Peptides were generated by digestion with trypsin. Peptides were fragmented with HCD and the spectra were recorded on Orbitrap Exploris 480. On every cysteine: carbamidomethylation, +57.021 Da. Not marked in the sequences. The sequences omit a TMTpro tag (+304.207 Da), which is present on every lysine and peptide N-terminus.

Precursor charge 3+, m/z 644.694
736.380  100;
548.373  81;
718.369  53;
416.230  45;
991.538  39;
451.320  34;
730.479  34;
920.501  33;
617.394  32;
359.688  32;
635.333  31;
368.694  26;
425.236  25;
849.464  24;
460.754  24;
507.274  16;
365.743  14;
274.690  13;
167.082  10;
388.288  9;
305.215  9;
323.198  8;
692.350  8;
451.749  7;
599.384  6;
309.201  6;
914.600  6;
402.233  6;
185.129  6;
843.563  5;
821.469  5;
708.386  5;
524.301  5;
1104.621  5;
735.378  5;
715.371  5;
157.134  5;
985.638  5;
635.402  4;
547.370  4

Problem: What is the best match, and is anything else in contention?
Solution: SDQTLAALLS(ph)PK [99%]

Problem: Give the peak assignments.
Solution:
157.134 internal LA-CO
185.129 internal LA
274.690 y2(2+)
305.215 tag ion
309.201 y3-H3PO4(2+)
365.743 y4-H3PO4(2+)
451.320 y1
507.274 b2
548.373 y2
617.394 y3-H3PO4
635.333 b3
708.386 a4
715.371 y3
718.369 b4-H2O
730.479 y4-H3PO4
736.380 b4
821.469 a5
843.563 y5-H3PO4
849.464 b5
914.600 y6-H3PO4
920.501 b6
985.638 y7-H3PO4
991.538 b7
1104.621 b8

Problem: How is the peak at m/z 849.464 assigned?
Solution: The identity of the m/z 849.464 peak is b5: the first 5 residues (SDQTL), charge 1+.

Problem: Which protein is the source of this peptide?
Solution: Protein SON (SON, P18583), residues 1688 to 1699.